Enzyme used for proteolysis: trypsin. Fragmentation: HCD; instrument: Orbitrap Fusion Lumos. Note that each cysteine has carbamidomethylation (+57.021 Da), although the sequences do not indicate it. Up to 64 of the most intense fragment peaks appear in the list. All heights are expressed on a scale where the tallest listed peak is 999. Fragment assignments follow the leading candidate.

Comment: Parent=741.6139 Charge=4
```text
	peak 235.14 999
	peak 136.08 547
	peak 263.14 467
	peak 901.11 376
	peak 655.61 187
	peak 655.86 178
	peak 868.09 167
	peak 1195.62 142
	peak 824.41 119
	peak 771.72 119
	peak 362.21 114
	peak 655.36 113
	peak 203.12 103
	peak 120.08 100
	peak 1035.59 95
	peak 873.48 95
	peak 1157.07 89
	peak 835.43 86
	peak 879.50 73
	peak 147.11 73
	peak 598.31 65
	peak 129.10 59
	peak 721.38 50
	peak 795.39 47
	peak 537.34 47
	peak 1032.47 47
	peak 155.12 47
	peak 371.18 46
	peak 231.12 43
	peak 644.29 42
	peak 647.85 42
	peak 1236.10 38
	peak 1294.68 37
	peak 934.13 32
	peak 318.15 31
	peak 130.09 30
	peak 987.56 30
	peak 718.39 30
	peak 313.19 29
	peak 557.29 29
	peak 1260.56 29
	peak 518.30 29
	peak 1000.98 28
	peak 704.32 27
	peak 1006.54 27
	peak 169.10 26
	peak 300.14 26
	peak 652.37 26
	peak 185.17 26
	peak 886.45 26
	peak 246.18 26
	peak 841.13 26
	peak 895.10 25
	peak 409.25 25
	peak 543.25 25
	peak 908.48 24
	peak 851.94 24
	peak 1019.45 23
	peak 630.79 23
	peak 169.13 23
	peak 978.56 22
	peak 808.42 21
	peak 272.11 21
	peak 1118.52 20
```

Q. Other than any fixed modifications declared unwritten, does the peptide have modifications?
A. Modifications to report: none.

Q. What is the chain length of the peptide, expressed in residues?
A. Number of residues: 26.

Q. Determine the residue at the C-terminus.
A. K, lysine.

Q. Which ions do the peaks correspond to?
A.
120.08	Imm-F
129.10	y1-H2O
130.09	y1-NH3
136.08	Imm-Y
147.11	y1
169.10	int AP
203.12	int VM-CO
231.12	int VM
235.14	a2
246.18	y2
263.14	b2
300.14	int VMS-H2O
313.19	int PSK
318.15	int VMS
362.21	b3
409.25	y3
518.30	y9++
537.34	y4
557.29	y14+++
598.31	y10++
644.29	int PSKDDT
647.85	y11++
652.37	y5
721.38	y12++
771.72	y20+++
795.39	y21+++
824.41	y22+++
835.43	y14++
868.09	y23+++
879.50	y7
901.11	y24+++
934.13	y25+++
978.56	y8
1000.98	y17++
1035.59	y9
1157.07	y20++
1195.62	y10
1236.10	y22++
1294.68	y11

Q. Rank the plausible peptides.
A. {"YVVMSAPSKDDTPMFVCGVNLDKYVK": "99%"}

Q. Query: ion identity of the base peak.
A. m/z: 235.14 | Ion: a2 | Description: the first 2 residues (YV), charge 1+, minus CO

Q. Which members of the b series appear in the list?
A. b2 and b3.

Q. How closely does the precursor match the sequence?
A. The theoretical value, m/z 741.6142, yields a relative error of -0.5 ppm.

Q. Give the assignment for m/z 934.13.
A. Identity of m/z 934.13: y25+++ - the last 25 residues (VVMSAPSKDDTPMFVCGVNLDKYVK), charge 3+.